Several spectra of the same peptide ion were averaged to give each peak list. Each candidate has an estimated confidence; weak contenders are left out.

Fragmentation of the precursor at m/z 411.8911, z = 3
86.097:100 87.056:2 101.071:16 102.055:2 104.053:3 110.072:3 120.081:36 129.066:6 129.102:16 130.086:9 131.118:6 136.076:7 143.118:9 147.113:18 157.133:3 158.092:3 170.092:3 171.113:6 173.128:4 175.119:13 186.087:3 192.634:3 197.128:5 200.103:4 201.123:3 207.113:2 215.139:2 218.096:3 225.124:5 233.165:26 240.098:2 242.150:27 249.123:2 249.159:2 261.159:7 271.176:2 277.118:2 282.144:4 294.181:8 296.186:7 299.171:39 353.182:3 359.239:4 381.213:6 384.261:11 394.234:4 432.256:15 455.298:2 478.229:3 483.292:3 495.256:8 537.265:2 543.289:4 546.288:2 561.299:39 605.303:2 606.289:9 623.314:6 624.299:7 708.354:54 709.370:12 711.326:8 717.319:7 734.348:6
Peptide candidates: {"LQGIAQQNSFK": "99%"}
Modified residues: none | Formula: C54H88N16O17 | Theoretical neutral mass: 1232.6513 Da | Intensity explained: 55%
Peak annotations:
86.097 100 imm L/I
87.056 2 imm N
101.071 16 imm Q
102.055 2 unknown
104.053 3 unknown
110.072 3 unknown
120.081 36 imm F
129.066 6 unknown
129.102 16 y1-H2O+
130.086 9 y1-NH3+
131.118 6 unknown
136.076 7 unknown
143.118 9 internal GI-CO
147.113 18 y1+
157.133 3 unknown
158.092 3 internal QG-CO
170.092 3 unknown
171.113 6 internal GI
173.128 4 unknown
175.119 13 unknown
186.087 3 internal QG
192.634 3 unknown
197.128 5 unknown
200.103 4 internal AQ
201.123 3 unknown
207.113 2 unknown
215.139 2 unknown
218.096 3 unknown
225.124 5 b2-NH3+
233.165 26 unknown
240.098 2 unknown
242.150 27 b2+
249.123 2 unknown
249.159 2 unknown
261.159 7 unknown
271.176 2 a3+
277.118 2 unknown
282.144 4 b3-NH3+
294.181 8 y2+
296.186 7 unknown
299.171 39 b3+
353.182 3 unknown
359.239 4 unknown
381.213 6 y3+
384.261 11 unknown
394.234 4 unknown
432.256 15 unknown
455.298 2 a5+
478.229 3 y4-NH3+
483.292 3 b5+
495.256 8 y4+
537.265 2 unknown
543.289 4 unknown
546.288 2 unknown
561.299 39 unknown
605.303 2 y5-H2O+
606.289 9 y5-NH3+
623.314 6 y5+
624.299 7 unknown
708.354 54 unknown
709.370 12 unknown
711.326 8 unknown
717.319 7 unknown
734.348 6 y6-NH3+

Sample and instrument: Species sampled: Escherichia coli. How were the ions fragmented? By HCD.